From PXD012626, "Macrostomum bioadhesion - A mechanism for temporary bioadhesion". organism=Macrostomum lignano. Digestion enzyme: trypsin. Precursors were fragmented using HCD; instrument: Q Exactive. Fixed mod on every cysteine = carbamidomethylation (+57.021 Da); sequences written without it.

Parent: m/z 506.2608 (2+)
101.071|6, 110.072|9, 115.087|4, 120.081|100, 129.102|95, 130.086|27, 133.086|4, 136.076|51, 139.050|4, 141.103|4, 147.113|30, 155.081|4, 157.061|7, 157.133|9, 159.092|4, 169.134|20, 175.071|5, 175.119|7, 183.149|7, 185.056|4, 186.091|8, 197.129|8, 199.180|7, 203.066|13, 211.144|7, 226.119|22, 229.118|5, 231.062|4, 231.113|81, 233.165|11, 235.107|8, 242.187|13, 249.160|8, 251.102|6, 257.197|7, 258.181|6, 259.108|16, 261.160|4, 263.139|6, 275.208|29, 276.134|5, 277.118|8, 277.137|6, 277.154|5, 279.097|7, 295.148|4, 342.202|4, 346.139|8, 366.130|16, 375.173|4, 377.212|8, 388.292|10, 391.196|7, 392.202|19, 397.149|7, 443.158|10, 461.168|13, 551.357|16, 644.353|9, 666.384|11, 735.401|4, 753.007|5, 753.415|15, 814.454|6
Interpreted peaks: 147.113 y(1)+ +K, 275.208 y(2)+ +K, 388.292 y(3)+ +L, 551.357 y(4)+ +Y, 666.384 y(5)+ +D, 753.415 y(6)+ +S, 377.212 y(6)++, 259.108 b(2)+ +(-17.03)-QF, 346.139 b(3)+ +S, 461.168 b(4)+ +D, 129.102 y(1)-H2O+, 130.086 y(1)-NH3+, 257.197 y(2)-H2O+, 258.181 y(2)-NH3+, 735.401 y(6)-H2O+, 443.158 b(4)-H2O+, 231.113 a(2)+, 175.071 int. SD-CO, 185.056 int. SD-H2O, 203.066 int. SD, 235.107 int. FS, 242.187 int. LK, 249.160 int. YL-CO, 251.102 int. DY-CO, 277.154 int. YL, 279.097 int. DY, 366.130 int. SDY, 101.071 imm. Q, 120.081 imm. F, 136.076 imm. Y
Assignment: (-17.03)-QFSDYLKK (very strong, 99%)
Formula: C48H70N10O14 | Precursor mass error: -0.2 ppm | Intensity explained: 72% | Cleavages seen: 6 of 7 | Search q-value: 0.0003